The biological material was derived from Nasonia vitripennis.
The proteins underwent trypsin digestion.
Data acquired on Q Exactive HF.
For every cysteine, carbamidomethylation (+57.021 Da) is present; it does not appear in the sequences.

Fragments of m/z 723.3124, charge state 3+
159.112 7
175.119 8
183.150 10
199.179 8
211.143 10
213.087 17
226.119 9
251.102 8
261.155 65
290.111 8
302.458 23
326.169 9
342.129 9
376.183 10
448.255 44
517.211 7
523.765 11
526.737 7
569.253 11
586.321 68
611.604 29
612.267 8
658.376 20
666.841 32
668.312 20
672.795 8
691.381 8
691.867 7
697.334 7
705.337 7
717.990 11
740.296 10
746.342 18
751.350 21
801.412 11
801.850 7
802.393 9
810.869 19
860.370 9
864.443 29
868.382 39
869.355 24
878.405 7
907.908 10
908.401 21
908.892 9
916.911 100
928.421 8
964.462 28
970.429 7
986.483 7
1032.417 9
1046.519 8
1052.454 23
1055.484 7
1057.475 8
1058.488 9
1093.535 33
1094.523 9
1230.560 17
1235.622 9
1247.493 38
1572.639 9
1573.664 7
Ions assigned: 261.155 = y2 +NK, 376.183 = y3 +D, 586.321 = y5 +PL, 801.412 = y7 +SQ, 964.462 = y8 +Y, 1230.560 = y10 +HE, 746.342 = y13(2+) +GGF, 810.869 = y14(2+) +E, 868.382 = y15(2+) +D, 916.911 = y16(2+) +P, 611.604 = y16(3+), 907.908 = y16-18(2+), 908.401 = y16-17(2+), 183.150 = internal PL-28, 211.143 = internal PL, 213.087 = internal PD, 226.119 = internal QP, 251.102 = internal YS, 326.169 = internal PLD, 342.129 = internal PDE
Call: GDYPDEGGFHEYSQPLDNK - high, 99%
Monoisotopic mass: 2166.9130 Da; Mass error: +1.1 ppm; Intensity explained: 47%; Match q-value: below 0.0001